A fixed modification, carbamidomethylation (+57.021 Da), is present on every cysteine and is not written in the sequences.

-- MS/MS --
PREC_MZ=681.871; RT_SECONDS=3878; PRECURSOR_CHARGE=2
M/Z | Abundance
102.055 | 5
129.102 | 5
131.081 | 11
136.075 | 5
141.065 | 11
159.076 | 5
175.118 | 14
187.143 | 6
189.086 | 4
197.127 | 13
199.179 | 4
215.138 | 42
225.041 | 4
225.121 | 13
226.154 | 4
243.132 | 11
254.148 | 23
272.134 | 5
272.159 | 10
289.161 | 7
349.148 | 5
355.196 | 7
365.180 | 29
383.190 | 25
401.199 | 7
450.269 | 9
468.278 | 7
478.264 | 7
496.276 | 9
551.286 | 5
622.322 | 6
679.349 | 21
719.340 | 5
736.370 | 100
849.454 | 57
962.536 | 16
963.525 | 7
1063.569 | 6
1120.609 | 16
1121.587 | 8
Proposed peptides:
1) ELGTLLGGAYVNR 99%
Mods: none; Molecular formula: C60H99N17O19; Bonds covered: 10 of 12; Protein match: Multidrug efflux system protein (NITMOv2_0022, A0A0K2G680); Position in protein: 721-733; Observed mass: 1361.727 Da; Order not fixed by the main ion series: E1-L2, Y10-V11
Peak identities:
ion	m/z
a1	102.055
GT-CO internal	131.081
Y immonium	136.075
GT-H2O internal	141.065
GT internal	159.076
y1	175.118
a2	215.138
b2-H2O	225.121
b2	243.132
y2-NH3	272.134
a3	272.159
y2	289.161
GGAY internal	349.148
b4-H2O	383.190
b4	401.199
b5-H2O	496.276
y4	551.286
y5	622.322
y6	679.349
y7-NH3	719.340
y7	736.370
y8	849.454
y9	962.536
y10	1063.569
y11	1120.609

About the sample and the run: The sample comes from Nitrospira moscoviensis. Proteolysis: trypsin. The experiment used Q Exactive as its mass spectrometer.